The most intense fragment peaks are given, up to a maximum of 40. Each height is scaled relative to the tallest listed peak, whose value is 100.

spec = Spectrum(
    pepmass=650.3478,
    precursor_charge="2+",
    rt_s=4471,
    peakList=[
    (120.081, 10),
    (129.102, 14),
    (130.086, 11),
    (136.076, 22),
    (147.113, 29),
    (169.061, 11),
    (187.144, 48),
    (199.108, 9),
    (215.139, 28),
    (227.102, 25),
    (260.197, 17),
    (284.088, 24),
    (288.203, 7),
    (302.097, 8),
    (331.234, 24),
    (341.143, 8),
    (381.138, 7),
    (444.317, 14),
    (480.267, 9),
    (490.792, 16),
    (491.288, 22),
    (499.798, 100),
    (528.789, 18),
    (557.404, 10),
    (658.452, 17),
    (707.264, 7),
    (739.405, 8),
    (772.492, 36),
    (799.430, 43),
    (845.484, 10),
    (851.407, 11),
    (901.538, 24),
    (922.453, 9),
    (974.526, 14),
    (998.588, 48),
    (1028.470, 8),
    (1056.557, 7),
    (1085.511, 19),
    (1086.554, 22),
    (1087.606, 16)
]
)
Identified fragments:
147.113	y(1) +K
260.197	y(2) +L
331.234	y(3) +A
444.317	y(4) +L
557.404	y(5) +L
658.452	y(6) +T
772.492	y(7) +N
901.538	y(8) +E
998.588	y(9) +P
499.798	y(9)++
302.097	b(3) +EGD
129.102	y(1)-H2O
130.086	y(1)-NH3
490.792	y(9)-H2O++
491.288	y(9)-NH3++
169.061	b(2)-H2O
284.088	b(3)-H2O
381.138	b(4)-H2O
187.144	int. TL-CO
199.108	int. PE-CO
215.139	int. TL
227.102	int. PE
341.143	int. PEN
Peptide: EGDPENTLLALK
Certainty: 0.99
Calculated monoisotopic mass: 1298.6718 Da | Error: +7.1 ppm | Explained intensity: 70% | Neutral mass: 1298.681 Da | Order not shown by the fragments: E1-D3

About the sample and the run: Source species: Rattus norvegicus. Cleaved with trypsin. These are HCD spectra acquired on Orbitrap Exploris 480.